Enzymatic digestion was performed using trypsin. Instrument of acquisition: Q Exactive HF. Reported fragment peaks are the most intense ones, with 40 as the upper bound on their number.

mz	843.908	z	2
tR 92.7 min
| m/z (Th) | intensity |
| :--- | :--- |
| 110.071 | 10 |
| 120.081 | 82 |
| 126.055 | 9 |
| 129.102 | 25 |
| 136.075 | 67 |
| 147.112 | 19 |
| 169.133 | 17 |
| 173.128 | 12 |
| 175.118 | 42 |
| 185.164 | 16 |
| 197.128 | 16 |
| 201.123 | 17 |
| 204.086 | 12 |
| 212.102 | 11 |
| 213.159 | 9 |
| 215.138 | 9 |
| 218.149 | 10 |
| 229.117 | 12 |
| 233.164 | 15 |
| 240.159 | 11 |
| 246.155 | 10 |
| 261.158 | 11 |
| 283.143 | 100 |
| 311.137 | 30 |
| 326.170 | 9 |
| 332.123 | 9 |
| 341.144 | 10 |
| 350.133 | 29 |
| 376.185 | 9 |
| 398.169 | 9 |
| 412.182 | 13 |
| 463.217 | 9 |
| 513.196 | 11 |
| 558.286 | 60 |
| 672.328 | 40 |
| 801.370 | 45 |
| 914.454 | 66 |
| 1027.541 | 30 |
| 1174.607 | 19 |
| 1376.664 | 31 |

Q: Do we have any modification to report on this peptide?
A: No modifications to list.

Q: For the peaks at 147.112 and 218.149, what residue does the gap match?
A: The two peaks differ by 71.037; this matches alanine (A), residue mass 71.037.

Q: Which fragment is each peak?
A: {"120.081": "immonium F", "129.102": "y1-H2O", "136.075": "immonium Y", "147.112": "y1", "201.123": "y2-NH3", "212.102": "NP internal", "218.149": "y2", "233.164": "FL-CO internal", "261.158": "FL internal", "283.143": "a2", "311.137": "b2", "332.123": "FSD-H2O internal", "341.144": "ENP internal", "350.133": "FSD internal", "376.185": "DFL internal", "398.169": "b3", "412.182": "PNEA internal", "463.217": "SDFL internal", "513.196": "b4", "558.286": "y5", "672.328": "y6", "801.370": "y7", "914.454": "y8", "1027.541": "y9", "1174.607": "y10", "1376.664": "y12"}

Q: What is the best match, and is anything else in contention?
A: YFSDFLLENPNEAK [high]

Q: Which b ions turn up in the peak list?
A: b2, b3 and b4.

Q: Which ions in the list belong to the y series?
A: y1, y2, y5, y6, y7, y8, y9, y10 and y12.

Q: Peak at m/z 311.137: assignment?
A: The signal at m/z 311.137 corresponds to b2, namely the first 2 residues (YF), charge 1+.